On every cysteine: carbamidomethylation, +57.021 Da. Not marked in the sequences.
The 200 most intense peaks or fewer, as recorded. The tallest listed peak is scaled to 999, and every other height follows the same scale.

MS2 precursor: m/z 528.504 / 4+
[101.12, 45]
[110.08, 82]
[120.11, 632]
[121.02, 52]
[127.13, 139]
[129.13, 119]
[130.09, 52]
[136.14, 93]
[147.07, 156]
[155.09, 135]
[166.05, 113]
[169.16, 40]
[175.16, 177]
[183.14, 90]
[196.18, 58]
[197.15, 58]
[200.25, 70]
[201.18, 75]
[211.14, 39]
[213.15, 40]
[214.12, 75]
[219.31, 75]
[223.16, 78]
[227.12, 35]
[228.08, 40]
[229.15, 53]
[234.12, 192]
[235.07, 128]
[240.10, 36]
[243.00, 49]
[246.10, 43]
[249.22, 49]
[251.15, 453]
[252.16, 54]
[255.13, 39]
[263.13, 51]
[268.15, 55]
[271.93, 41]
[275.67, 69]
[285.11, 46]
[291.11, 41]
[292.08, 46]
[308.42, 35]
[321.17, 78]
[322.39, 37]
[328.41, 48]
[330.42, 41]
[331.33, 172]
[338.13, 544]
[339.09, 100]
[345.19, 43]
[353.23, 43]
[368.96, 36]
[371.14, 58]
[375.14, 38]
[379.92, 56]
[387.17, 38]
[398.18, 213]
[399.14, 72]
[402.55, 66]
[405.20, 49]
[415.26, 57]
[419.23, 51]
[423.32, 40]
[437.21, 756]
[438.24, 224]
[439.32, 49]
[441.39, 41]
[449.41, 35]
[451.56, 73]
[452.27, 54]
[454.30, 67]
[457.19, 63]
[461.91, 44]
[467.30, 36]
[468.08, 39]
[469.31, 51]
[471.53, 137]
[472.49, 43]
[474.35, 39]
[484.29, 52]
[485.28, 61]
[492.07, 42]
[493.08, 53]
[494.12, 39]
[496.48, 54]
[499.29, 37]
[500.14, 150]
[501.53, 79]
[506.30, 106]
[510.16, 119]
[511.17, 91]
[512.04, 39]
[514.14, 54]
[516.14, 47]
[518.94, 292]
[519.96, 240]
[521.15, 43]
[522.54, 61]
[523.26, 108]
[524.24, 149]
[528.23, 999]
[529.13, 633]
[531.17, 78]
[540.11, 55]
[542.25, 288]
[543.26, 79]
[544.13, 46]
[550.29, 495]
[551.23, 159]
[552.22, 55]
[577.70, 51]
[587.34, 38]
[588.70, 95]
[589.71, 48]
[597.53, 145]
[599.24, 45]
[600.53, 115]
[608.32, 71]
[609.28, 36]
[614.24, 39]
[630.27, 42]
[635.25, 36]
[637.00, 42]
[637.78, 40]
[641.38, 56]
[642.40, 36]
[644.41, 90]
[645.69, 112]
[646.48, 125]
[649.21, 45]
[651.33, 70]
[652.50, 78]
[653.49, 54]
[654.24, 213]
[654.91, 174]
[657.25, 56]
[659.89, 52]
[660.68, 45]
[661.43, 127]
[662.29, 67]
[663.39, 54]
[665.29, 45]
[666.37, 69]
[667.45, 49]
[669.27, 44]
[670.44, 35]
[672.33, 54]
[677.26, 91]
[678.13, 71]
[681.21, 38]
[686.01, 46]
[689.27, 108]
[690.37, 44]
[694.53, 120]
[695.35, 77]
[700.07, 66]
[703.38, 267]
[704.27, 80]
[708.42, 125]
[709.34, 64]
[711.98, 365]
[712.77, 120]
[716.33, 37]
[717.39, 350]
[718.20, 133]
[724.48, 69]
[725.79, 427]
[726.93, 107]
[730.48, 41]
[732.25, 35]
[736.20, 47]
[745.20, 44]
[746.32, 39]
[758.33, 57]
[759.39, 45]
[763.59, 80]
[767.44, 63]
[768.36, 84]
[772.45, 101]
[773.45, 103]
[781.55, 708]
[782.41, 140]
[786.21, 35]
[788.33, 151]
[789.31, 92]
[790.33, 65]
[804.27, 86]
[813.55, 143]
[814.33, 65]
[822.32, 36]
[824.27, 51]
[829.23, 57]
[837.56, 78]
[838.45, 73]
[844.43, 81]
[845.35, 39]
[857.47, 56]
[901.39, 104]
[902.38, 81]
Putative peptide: IHFSGFDNDRDEQLVYR (prob. 99%)
Modifications: none
Explained intensity: 31%
Bonds covered: 12 of 16
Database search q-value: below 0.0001
Fragment matches:
| m/z | ion |
|---|---|
| 437.21 | y(3) |
| 781.55 | b(13)++ |
| 120.11 | imm(F) |
| 338.13 | y(2) |
| 550.29 | y(4) |
| 251.15 | b(2) |
| 711.98 | y(11)++ |
| 717.39 | b(12)++ |
| 542.25 | b(5) |
| 438.24 | y(3) isotope |
| 398.18 | b(3) |
| 654.24 | y(10)++ |
| 175.16 | y(1) |
| 551.23 | y(4) isotope |
| 597.53 | y(9)++ |
| 689.27 | b(6) |
| 804.27 | b(7) |
| 110.08 | imm(H) |
| 543.26 | b(5) isotope |
| 223.16 | a(2) |
| 321.17 | y(2)-NH3 |
| 399.14 | b(3) isotope |
| 485.28 | b(4) |
| 690.37 | b(6) isotope |

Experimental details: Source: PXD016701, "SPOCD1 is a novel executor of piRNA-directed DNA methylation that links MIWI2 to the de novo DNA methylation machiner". The sample derives from Mus musculus. The proteins underwent trypsin digestion. Run on Orbitrap Fusion Lumos, fragmented with HCD. Fragment masses are of low resolution, good to about 0.5 m/z.